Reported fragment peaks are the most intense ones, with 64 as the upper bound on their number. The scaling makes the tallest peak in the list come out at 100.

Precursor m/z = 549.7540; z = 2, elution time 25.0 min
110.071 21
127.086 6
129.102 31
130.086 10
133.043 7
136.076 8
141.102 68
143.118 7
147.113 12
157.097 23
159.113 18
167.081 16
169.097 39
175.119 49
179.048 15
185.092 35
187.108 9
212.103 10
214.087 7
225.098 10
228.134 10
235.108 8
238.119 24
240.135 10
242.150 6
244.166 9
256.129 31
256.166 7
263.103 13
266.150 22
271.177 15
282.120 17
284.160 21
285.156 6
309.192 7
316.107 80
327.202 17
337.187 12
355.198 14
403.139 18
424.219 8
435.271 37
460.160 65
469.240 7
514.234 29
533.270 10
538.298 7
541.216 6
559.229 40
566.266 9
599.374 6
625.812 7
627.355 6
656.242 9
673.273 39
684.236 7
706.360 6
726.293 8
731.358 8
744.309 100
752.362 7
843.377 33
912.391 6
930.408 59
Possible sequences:
1) APSVANVGSHC[+57.0215]	very high
PTMs: carbamidomethylation on C11
Calculated monoisotopic mass: 1097.4924 Da
Precursor error: +1.0 ppm
Bond coverage: 10 of 10
Protein match: Filamin-A (FLNA, P21333)
Location: 2150-2160
Neutral mass: 1097.493 Da
What each peak is: 110.071 -> Imm-H | 129.102 -> internal VG-CO | 133.043 -> Imm-C(cam) | 141.102 -> a2 | 157.097 -> internal VG | 159.113 -> internal SV-CO | 167.081 -> internal PS-H2O | 169.097 -> b2 | 179.048 -> y1 | 185.092 -> internal PS | 187.108 -> internal SV | 225.098 -> internal SH | 228.134 -> a3 | 238.119 -> b3-H2O | 256.129 -> b3 | 266.150 -> internal PSV-H2O | 282.120 -> internal GSH | 284.160 -> internal PSV | 285.156 -> internal VAN | 316.107 -> y2 | 327.202 -> a4 | 337.187 -> b4-H2O | 355.198 -> b4 | 403.139 -> y3 | 460.160 -> y4 | 469.240 -> internal PSVAN | 514.234 -> y10²⁺ | 541.216 -> y5-H2O | 559.229 -> y5 | 656.242 -> y6-NH3 | 673.273 -> y6 | 726.293 -> y7-H2O | 744.309 -> y7 | 843.377 -> y8 | 912.391 -> y9-H2O | 930.408 -> y9

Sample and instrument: Organism(s): Homo sapiens. The sample: clinical group: histologically normal; time: adult; material: prostate; extract: basic reversed-phase peptide fractionation; method: basic reversed-phase fractionation, LTQ Orbitrap Elite; fraction: 21. The spectra were recorded with HCD fragmentation.